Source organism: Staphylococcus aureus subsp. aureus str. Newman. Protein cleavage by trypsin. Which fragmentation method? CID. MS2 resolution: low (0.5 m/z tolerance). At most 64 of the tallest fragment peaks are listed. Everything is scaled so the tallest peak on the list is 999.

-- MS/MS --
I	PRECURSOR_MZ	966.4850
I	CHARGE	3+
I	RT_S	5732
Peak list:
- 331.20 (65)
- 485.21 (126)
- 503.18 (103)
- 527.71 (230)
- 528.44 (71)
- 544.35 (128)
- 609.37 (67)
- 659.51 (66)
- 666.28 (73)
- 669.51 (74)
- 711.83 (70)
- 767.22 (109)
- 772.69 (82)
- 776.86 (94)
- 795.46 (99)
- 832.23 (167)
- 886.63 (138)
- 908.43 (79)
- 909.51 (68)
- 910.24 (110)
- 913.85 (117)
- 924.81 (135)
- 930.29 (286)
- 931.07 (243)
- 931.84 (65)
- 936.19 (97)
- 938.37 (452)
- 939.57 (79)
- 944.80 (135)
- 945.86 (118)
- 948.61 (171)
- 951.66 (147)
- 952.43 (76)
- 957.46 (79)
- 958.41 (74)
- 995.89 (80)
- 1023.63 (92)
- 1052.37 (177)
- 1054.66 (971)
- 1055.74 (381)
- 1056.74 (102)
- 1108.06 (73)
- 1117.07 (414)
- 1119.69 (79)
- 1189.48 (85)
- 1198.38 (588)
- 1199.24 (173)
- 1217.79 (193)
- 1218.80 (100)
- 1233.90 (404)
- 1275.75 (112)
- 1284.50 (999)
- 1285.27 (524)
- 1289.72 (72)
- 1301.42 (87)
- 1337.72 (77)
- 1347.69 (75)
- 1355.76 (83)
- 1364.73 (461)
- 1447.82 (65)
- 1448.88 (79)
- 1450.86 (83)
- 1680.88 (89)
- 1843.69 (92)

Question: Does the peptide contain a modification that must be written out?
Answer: Yes, the following: carbamidomethylation on the N-terminus and carbamidomethylation on C2.

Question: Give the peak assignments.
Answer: 544.35 is y4, 659.51 is y5, 772.69 is y6, 886.63 is y7, 957.46 is y8, 1054.66 is y9, 1217.79 is y10, 609.37 is y10++, 1447.82 is y12, 938.37 is y16++, 995.89 is y17++, 1052.37 is y18++, 1117.07 is y19++, 1198.38 is y20++, 1233.90 is y21++, 1284.50 is y22++, 331.20 is b2, 503.18 is b4, 666.28 is b5, 795.46 is b6, 908.43 is b7, 1023.63 is b8, 1337.72 is b11, 669.51 is b11++, 1450.86 is b12, 776.86 is b13++, 1680.88 is b14, 1843.69 is b15, 485.21 is b4-H2O, 832.23 is b14-H2O++, 913.85 is b15-H2O++ or b15-NH3++, 1055.74 is y9 iso1, 1218.80 is y10 iso1

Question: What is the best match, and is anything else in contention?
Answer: [Carbamidomethyl]-IC[Carbamidomethyl]TAYELDGKEITEYPANLDQLKR
Match confidence: high

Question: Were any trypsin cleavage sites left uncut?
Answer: 2 left uncut: after K10 and K23.

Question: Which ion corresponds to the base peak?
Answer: Peak at m/z 1284.50, assigned y22++: the last 22 residues (TAYELDGKEITEYPANLDQLKR), charge 2+.

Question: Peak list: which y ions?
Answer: y4, y5, y6, y7, y8, y9, y10, y12, y16, y17, y18, y19, y20, y21 and y22.